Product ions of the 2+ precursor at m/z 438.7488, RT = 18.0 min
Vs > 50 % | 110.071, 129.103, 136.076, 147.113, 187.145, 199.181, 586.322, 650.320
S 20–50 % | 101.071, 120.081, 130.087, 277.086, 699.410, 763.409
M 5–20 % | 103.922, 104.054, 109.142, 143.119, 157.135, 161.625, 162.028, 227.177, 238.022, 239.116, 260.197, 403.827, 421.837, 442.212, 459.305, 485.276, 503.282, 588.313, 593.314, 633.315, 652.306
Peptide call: LIM[+15.9949]ENLK
How sure: 98%
Modifications: oxidation on M3
Calculated mass: 875.4786 Da
Mass error: +5.0 ppm
Explained intensity: 52%
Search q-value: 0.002
Residues whose order the peaks leave open: E4-N5
Peak labels:
104.054 Imm-M
129.103 y1-H2O
130.087 y1-NH3
147.113 y1
199.181 a2
227.177 b2
260.197 y2
485.276 y4-H2O
503.282 y4
586.322 y5-CH4SO
650.320 y5
699.410 y6-CH4SO
763.409 y6

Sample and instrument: The biological source of the sample is Saccharomyces cerevisiae. Proteolytic enzyme: trypsin. Precursor fragmentation: HCD.